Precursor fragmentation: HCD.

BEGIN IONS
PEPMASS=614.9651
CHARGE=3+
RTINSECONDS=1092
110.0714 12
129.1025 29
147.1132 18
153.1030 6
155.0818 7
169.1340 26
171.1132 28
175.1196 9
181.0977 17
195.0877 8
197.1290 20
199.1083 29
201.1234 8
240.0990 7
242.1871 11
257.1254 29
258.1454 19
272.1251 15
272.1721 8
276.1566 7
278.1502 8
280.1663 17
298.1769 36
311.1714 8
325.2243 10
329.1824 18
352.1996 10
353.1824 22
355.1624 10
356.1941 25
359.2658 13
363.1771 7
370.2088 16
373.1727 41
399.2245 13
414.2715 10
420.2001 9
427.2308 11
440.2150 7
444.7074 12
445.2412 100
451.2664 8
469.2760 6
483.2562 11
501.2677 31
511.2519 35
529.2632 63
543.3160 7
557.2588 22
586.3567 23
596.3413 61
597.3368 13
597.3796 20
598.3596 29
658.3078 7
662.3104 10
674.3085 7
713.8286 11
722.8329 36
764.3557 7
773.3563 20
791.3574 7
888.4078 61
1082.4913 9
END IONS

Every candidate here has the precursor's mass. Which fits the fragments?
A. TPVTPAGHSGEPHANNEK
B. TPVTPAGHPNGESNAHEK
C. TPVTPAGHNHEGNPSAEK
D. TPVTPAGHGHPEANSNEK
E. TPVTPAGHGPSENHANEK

TPVTPAGHGHPEANSNEK, option D.

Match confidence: 99%
Marked peaks: 147.1132 y1, 276.1566 y2, 662.3104 y6, 791.3574 y7, 888.4078 y8, 444.7074 y8(2+), 1082.4913 y10, 674.3085 y13(2+), 722.8329 y14(2+), 773.3563 y15(2+), 199.1083 b2, 298.1769 b3, 399.2245 b4, 129.1025 y1-H2O, 258.1454 y2-H2O, 373.1727 y3-NH3, 713.8286 y14-H2O(2+), 764.3557 y15-H2O(2+), 181.0977 b2-H2O, 280.1663 b3-H2O, 171.1132 a2, 363.1771 int. PAGH, 420.2001 int. PAGHG, 557.2588 int. PAGHGH, 110.0714 imm(H)